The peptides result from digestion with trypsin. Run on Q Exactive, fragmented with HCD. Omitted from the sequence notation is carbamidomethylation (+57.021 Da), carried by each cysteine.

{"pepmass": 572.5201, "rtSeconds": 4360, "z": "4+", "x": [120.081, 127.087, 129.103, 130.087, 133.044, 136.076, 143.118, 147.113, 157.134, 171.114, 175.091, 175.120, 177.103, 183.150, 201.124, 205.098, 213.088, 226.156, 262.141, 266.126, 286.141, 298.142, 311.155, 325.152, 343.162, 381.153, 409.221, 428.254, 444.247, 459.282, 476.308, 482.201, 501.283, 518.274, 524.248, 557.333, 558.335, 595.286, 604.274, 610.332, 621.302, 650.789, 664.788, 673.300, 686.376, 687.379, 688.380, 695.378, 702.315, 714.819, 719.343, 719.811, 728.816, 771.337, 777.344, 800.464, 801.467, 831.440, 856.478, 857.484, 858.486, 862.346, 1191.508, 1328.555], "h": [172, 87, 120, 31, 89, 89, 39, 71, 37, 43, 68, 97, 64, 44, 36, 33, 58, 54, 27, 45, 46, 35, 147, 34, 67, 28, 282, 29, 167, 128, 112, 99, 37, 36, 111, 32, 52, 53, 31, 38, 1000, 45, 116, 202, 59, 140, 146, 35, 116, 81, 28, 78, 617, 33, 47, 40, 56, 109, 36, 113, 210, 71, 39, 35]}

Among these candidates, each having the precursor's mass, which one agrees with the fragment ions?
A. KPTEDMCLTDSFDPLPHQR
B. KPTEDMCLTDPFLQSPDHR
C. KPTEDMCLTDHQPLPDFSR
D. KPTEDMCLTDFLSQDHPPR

C, KPTEDMCLTDHQPLPDFSR.

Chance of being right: 0.99
Assigned peaks: immonium F at 120.08 | immonium C(cam) at 133.04 | y1 at 175.12 | int PD at 213.09 | b2 at 226.16 | int HQ at 266.13 | b5^2 at 286.14 | y5^2 at 311.16 | int DHQ at 381.15 | y3 at 409.22 | int TDHQ at 482.20 | y4 at 524.25 | y5-17 at 604.27 | y5 at 621.30 | b11^2 at 664.79 | b6 at 702.32 | b12-18^2 at 719.81 | b12^2 at 728.82 | b13^2 at 777.34 | y7 at 831.44 | b7 at 862.35 | b10 at 1191.51 | b11 at 1328.56